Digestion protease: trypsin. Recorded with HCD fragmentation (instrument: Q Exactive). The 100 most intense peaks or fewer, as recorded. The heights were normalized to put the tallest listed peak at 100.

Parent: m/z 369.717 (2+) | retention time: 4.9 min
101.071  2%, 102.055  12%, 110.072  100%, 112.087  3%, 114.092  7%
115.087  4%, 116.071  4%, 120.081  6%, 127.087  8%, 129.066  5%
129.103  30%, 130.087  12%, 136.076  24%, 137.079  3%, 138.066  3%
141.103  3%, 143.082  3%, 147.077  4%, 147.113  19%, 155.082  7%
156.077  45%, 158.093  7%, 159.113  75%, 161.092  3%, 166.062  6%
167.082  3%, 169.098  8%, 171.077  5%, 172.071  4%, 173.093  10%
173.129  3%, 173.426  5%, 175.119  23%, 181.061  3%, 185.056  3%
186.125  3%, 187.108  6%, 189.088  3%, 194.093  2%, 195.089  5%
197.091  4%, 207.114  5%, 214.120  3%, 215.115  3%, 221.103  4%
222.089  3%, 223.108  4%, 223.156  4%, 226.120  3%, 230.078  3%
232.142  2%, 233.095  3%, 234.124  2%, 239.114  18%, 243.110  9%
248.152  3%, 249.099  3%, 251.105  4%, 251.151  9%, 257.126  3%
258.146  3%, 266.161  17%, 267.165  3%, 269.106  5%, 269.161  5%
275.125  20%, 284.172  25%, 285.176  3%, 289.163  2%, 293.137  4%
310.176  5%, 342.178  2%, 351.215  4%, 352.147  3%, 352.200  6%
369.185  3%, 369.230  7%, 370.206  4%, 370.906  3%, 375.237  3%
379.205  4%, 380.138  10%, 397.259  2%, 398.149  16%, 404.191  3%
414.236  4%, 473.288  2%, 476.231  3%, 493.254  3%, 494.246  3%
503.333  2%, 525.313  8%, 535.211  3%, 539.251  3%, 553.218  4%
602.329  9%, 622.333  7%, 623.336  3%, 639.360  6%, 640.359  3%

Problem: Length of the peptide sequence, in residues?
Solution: Residue count: 7.

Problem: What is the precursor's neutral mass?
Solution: Neutral mass: 737.419 Da; formula: (m/z − 1.00728) × 2.

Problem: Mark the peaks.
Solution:
Imm-H: 110.072
y1-H2O: 129.103
y1-NH3: 130.087
y1: 147.113
a2: 186.125
b2-NH3: 197.091
b2: 214.120
int. NGA: 243.110
y2-H2O: 266.161
y2-H2O isotope: 267.165
y2: 284.172
y2 isotope: 285.176
b4: 342.178
y3: 397.259
y5: 525.313
y6-NH3: 622.333
y6-NH3 isotope: 623.336
y6: 639.360
y6 isotope: 640.359

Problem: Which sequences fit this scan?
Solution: VNGAIHK
Assignment confidence: strong
Alternative assignments: -

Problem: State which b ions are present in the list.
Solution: b2 and b4.